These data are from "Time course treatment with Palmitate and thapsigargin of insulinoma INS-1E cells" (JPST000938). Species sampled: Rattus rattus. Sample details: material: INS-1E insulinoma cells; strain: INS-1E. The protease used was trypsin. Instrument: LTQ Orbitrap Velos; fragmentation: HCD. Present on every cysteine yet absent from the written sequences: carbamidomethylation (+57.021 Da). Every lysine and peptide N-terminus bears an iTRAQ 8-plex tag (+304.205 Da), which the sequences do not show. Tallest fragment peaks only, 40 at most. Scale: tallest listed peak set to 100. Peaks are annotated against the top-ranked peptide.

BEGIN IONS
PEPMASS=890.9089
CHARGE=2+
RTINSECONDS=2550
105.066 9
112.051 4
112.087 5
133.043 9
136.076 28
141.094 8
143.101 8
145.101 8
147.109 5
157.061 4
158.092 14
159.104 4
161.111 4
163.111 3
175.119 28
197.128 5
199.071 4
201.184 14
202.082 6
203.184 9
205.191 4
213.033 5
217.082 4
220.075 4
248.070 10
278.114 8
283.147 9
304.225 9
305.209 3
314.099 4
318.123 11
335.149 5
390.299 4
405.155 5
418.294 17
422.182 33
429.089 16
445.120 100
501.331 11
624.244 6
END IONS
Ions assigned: y3 (422.182), Imm-Y (136.076), y1 (175.119), b1 (418.294), y1-17 (158.092), y2-17 (318.123), b2-64 (501.331), Imm-C(cam) (133.043), y5 (624.244), y2 (335.149), y3-17 (405.155), Imm-R-17 (112.087), a1 (390.299), whole tag (305.209)
Call: LM[+15.9949]VYNSESDSCR
Certainty: very likely, 90%
Share of listed intensity explained: 40% | Cleavages seen: 5 of 11